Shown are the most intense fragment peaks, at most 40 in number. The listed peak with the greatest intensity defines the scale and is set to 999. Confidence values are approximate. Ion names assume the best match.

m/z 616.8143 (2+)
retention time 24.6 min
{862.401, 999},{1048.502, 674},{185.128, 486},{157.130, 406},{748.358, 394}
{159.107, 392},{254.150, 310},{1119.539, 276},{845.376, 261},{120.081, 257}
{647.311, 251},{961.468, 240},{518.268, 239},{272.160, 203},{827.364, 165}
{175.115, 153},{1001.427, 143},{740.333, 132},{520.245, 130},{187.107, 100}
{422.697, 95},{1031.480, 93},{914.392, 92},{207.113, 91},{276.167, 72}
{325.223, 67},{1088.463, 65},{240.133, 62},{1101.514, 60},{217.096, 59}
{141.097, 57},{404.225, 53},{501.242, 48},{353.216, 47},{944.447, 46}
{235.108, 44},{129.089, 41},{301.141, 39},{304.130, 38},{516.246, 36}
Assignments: 185.13 (b2+); 187.11 (int SV); 254.15 (b3-H2O+); 272.16 (b3+); 276.17 (y2+); 353.22 (b4-H2O+); 404.23 (y3+); 422.70 (y7-H2O++); 501.24 (y4-NH3+); 516.25 (y9-NH3++); 518.27 (y4+); 647.31 (y5+); 748.36 (y6+); 845.38 (y7-NH3+); 862.40 (y7+); 944.45 (y8-NH3+); 961.47 (y8+); 1031.48 (y9-NH3+); 1048.50 (y9+); 1119.54 (y10+)
Proposed sequence: IASVNTENQTR - 99%
Elemental formula: C49H85N17O20
Calculated mass: 1231.6157 Da
Explained intensity: 66%
Backbone bonds with an ion: 9 of 10
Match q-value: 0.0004
Neutral mass: 1231.614 Da

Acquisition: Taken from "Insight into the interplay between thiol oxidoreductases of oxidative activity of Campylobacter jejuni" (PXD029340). organism=Campylobacter jejuni subsp. jejuni 81116. Experimental condition: strain: 81116; genome: CP000814; material: cells; extract: periplasmic proteins (osmotic shock, TCA precipitation); medium: BHI with 5% fetal bovine serum; time: 16-18 h; setting: microaerobic, 37 °C. Enzyme used for proteolysis: trypsin. The experiment used Q Exactive as its mass spectrometer.